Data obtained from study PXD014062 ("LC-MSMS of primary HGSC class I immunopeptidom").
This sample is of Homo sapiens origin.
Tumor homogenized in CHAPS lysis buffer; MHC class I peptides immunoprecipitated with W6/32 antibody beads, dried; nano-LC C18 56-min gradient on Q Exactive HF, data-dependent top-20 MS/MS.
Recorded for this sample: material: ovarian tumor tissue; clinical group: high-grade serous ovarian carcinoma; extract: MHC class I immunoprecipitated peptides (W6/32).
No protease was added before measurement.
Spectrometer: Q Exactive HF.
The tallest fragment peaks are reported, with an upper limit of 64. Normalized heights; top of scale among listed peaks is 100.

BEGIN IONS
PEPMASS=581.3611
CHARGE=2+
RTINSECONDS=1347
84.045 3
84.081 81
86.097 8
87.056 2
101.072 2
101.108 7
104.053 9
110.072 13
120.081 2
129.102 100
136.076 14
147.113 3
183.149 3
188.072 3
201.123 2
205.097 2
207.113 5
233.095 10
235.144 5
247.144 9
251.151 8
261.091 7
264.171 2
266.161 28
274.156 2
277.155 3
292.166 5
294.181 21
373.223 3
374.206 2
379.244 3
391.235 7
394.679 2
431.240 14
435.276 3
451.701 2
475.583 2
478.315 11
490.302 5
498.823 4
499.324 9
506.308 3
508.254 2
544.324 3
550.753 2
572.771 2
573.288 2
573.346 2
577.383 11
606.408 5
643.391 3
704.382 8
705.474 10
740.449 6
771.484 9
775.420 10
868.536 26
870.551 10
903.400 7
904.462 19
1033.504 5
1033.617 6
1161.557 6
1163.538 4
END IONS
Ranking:
  KYVKVLHKF	0.50
  KYVKVIHKF	0.50
Mass alone cannot separate the I and L versions.
Peak assignments under the best match: 294.181 y2 | 431.240 y3 | 544.324 y4 | 643.391 y5 | 771.484 y6 | 870.551 y7 | 1033.617 y8 | 292.166 b2 | 391.235 b3 | 868.536 b7 | 498.823 b8^2 | 277.155 y2-NH3 | 274.156 b2-H2O | 373.223 b3-H2O | 374.206 b3-NH3 | 490.302 b8-NH3^2 | 101.108 a1 | 264.171 a2 | 379.244 int(LHK) | 478.315 int(KVLH) | 84.081 imm. K-NH3 | 86.097 imm. L/I | 110.072 imm. H | 120.081 imm. F | 136.076 imm. Y